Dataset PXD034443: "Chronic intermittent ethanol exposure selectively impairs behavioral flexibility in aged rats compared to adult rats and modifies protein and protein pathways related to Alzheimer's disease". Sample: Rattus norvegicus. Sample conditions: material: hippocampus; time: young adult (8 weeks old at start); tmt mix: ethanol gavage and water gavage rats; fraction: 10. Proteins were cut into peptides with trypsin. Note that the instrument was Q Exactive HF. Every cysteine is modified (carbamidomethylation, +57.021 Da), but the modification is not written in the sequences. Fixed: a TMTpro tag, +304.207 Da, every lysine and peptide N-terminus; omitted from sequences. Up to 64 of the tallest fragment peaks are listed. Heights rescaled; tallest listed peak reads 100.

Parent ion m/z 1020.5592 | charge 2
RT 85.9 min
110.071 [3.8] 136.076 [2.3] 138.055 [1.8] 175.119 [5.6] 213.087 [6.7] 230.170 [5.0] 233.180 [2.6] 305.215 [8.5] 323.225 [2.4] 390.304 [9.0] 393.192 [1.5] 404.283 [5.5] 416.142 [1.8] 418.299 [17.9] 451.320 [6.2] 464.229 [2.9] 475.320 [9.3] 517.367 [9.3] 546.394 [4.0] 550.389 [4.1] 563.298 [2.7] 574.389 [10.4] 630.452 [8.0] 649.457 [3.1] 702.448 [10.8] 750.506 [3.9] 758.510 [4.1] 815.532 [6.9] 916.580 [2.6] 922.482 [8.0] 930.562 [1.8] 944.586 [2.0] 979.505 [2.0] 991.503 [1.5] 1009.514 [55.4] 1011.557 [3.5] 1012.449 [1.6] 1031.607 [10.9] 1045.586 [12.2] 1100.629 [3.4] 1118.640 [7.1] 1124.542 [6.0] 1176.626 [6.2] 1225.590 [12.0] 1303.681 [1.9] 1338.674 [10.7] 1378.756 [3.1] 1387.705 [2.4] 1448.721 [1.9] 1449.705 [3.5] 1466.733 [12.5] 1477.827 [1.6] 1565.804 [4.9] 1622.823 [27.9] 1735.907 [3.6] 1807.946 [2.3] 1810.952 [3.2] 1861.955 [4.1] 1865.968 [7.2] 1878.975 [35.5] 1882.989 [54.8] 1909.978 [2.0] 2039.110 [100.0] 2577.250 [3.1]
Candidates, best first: {"IGVQLTDSPYVVASMR": "99%"}
Modified residues: only the fixed ones; Mass error: -0.4 ppm; Explained intensity: 46%; Backbone bonds with an ion: 13 of 15; Neutral mass: 2039.104 Da; Stretches of unproven order: P9-Y10, S14-M15
Annotated peaks: y1 at 175.119; y3 at 393.192; y4 at 464.229; y5 at 563.298; y8 at 922.482; y9 at 1009.514; y10 at 1124.542; y11 at 1225.590; y12 at 1338.674; y13 at 1466.733; y14 at 1565.804; y15 at 1622.823; b1 at 418.299; b2 at 475.320; b3 at 574.389; b4 at 702.448; b5 at 815.532; b6 at 916.580; b7 at 1031.607; b8 at 1118.640; b10 at 1378.756; b11 at 1477.827; y9-H2O at 991.503; y13-H2O at 1448.721; y13-NH3 at 1449.705; b8-H2O at 1100.629; a1 at 390.304; a3 at 546.394; parent-H2O 2+ at 1011.557; imm. Y at 136.076; whole tag at 305.215